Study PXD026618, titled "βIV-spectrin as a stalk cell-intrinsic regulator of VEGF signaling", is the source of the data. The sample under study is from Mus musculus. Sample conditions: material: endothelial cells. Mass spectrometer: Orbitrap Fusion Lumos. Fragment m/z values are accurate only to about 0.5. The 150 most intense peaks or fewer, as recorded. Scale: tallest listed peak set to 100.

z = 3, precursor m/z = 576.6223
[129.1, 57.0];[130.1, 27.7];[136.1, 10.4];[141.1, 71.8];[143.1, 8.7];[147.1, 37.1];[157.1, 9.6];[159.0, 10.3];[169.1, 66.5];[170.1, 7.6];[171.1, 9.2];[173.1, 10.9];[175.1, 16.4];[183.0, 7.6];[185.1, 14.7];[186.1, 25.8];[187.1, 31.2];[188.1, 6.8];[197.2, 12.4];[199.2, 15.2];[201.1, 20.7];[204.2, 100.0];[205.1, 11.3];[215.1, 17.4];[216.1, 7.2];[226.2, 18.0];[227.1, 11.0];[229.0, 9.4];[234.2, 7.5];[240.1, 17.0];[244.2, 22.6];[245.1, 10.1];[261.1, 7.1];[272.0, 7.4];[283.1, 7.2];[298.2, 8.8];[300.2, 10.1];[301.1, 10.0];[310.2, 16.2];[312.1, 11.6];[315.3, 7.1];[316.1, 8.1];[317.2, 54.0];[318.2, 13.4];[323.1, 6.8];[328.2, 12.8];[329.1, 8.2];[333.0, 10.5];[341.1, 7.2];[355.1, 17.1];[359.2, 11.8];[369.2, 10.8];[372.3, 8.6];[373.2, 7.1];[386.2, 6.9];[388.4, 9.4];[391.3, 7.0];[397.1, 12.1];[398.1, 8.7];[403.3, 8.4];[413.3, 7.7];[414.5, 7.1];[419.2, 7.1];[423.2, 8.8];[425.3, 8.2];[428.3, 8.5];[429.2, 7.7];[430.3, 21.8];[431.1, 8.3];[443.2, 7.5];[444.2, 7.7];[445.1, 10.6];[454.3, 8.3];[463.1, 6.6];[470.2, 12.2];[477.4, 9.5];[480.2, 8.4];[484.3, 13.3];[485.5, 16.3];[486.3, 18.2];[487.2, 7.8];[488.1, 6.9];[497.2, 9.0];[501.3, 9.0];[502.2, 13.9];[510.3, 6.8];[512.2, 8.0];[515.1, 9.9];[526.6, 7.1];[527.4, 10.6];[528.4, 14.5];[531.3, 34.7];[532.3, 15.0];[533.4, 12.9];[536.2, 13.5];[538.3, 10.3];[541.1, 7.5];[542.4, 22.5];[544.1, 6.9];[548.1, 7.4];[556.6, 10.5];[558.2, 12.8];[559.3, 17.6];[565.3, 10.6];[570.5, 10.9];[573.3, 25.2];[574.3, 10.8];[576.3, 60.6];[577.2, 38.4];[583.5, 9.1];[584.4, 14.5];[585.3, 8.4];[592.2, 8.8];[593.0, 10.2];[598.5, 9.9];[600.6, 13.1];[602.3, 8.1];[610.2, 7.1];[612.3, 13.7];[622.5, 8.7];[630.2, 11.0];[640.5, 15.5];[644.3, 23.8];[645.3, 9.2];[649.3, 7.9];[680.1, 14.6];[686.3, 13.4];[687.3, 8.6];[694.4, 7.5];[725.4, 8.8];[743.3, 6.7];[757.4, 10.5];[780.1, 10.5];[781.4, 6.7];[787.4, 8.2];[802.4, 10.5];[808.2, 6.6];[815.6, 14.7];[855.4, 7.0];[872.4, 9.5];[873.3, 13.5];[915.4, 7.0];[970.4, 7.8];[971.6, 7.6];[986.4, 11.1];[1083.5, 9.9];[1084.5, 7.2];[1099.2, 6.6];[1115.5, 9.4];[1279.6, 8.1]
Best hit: IMNAVTK[+42.0106]CT[+79.9663]VDLLGK
Chance of being right: 0.50
Competing matches: [+42.0106]-IMNAVTKCT[+79.9663]VDLLGK [0.35]; [+42.0106]-IMNAVT[+79.9663]KCTVDLLGK [0.15]
The fragments leave the site open.
Annotated peaks, assuming the first: 129.1 y1-H2O | 147.1 y1 | 186.1 y2-H2O | 187.1 y2-NH3 | 204.2 y2 | 300.2 y3-NH3 | 317.2 y3 | 341.1 b3-H2O | 359.2 b3 | 430.3 y4 | 431.1 y4 iso1 | 443.2 b8-H2O 2+ | 512.2 b5-NH3 | 612.3 b6-H2O | 644.3 y6 | 645.3 y6 iso1